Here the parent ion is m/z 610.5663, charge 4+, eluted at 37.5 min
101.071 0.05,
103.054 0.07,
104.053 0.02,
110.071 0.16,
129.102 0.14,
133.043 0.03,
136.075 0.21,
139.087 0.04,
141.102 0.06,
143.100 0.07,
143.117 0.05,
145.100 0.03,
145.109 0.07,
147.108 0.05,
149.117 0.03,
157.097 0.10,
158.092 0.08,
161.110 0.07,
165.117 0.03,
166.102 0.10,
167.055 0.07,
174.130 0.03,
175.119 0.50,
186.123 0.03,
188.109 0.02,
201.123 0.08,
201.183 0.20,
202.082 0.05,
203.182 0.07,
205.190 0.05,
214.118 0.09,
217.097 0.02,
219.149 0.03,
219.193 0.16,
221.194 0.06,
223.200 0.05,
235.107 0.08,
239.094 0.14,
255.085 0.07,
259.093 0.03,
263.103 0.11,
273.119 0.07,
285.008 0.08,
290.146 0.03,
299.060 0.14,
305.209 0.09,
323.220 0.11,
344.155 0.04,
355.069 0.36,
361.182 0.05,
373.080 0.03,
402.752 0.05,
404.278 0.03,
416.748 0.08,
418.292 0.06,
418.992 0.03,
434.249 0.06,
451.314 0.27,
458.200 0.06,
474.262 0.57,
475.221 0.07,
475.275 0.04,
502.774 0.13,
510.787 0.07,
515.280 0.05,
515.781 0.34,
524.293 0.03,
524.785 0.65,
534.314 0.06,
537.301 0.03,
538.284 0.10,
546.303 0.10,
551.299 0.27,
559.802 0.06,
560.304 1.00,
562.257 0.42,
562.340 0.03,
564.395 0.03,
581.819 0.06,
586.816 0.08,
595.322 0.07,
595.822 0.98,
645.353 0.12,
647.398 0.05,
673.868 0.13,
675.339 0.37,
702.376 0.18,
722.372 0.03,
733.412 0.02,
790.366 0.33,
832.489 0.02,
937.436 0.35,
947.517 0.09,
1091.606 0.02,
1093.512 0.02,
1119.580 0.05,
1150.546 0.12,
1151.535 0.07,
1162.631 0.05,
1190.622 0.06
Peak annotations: no assignments
Best candidate: unidentified
Observed mass: 2438.236 Da

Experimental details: Digested with trypsin. Measurements were performed with Q Exactive as the instrument.